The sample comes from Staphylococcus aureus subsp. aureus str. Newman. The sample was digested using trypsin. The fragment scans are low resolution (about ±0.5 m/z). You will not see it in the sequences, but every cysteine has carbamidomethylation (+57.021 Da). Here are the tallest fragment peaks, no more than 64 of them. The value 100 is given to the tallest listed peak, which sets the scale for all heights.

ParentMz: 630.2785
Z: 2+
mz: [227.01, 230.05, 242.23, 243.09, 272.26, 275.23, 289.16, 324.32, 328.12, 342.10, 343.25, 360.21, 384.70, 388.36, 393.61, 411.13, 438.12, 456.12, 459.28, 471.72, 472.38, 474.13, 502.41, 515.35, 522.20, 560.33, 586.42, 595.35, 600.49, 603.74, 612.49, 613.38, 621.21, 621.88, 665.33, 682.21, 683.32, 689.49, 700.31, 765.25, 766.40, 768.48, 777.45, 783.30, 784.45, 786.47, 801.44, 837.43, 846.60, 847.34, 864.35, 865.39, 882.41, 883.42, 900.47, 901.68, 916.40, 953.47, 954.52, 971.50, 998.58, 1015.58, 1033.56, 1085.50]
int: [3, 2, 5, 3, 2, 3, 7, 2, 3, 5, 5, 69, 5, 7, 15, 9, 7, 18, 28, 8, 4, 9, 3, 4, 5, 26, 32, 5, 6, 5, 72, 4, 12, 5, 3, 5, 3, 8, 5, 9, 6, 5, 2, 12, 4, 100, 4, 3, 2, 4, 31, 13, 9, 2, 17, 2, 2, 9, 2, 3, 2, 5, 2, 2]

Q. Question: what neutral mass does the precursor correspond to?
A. 1258.542 Da, found by subtracting 1.00728 from the m/z and multiplying the difference by 2.

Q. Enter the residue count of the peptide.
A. Peptide length = 11 residues.

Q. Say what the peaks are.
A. 786.47: y7; 360.21: y3; 459.28: y4; 560.33: y5; 456.12: b4-18; 900.47: y8; 393.61: y7^2+; 621.21: parent-18^2+; 783.30: b7-18; 953.47: b9-18; 474.13: b4; 882.41: b8-18; 689.49: y6; 289.16: y2; 342.10: b3-18; 768.48: y7-18; 700.31: b6; 682.21: b6-18; 1015.58: y9; 784.45: b7-18 M+1; 801.44: b7; 971.50: b9; 227.01: b2-18; 1085.50: b10

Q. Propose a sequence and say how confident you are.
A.
* EDDNPETVANR	near certain

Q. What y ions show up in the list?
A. y2, y3, y4, y5, y6, y7, y8 and y9.

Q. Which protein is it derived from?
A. Adenylate kinase (adk, P65201), residues 161 to 171.

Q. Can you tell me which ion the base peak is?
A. m/z 786.47 corresponds to y7, i.e. the last 7 residues (PETVANR), charge 1+.